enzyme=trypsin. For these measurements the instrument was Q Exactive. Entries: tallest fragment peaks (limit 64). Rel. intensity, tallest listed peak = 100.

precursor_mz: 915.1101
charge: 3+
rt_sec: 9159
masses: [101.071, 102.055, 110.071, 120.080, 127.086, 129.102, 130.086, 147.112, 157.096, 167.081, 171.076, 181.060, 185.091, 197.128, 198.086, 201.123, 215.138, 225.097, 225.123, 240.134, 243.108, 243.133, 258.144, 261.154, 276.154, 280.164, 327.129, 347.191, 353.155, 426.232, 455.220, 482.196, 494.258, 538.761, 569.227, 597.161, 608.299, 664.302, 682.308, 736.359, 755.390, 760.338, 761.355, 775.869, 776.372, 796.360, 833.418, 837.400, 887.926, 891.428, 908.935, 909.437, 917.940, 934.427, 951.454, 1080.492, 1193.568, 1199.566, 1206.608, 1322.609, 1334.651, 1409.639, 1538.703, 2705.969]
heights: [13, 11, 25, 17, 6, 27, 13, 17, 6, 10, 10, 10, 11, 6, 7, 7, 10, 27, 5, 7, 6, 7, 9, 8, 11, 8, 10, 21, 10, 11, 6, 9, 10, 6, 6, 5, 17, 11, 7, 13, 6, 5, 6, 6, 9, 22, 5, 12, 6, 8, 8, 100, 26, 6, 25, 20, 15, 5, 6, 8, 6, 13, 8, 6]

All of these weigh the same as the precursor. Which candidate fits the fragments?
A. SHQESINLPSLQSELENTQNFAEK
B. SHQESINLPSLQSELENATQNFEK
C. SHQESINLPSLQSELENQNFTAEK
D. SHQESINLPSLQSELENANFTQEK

Answer: A
Matching b and y ions: 24 for A, 20 for B, 21 for C and 20 for D.

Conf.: near certain, 99%
Peak assignments: y1 = 147.112; y2 = 276.154; y3 = 347.191; y4 = 494.258; y5 = 608.299; y6 = 736.359; y7 = 837.400; y8 = 951.454; y9 = 1080.492; y10 = 1193.568; y11 = 1322.609; y12 = 1409.639; y16++ = 917.940; b2 = 225.097; b3 = 353.155; b4 = 482.196; b5 = 569.227; b6 = 682.308; b7 = 796.360; b8 = 909.437; b8++ = 455.220; b11 = 1206.608; b12 = 1334.651; b14++ = 775.869; y1-H2O = 129.102; y1-NH3 = 130.086; y2-H2O = 258.144; y8-NH3 = 934.427; y13-H2O++ = 760.338; y16-H2O++ = 908.935; b6-H2O = 664.302; b8-H2O = 891.428; b16-H2O++ = 887.926; int PS-CO = 157.096; int PS-H2O = 167.081; int PS = 185.091; int SI = 201.123; int EL-CO = 215.138; int EL-H2O = 225.123; int QN = 243.108; int EL = 243.133; int PSLQ = 426.232; immonium Q = 101.071; immonium E = 102.055; immonium H = 110.071; immonium F = 120.080; b14++ 13C = 776.372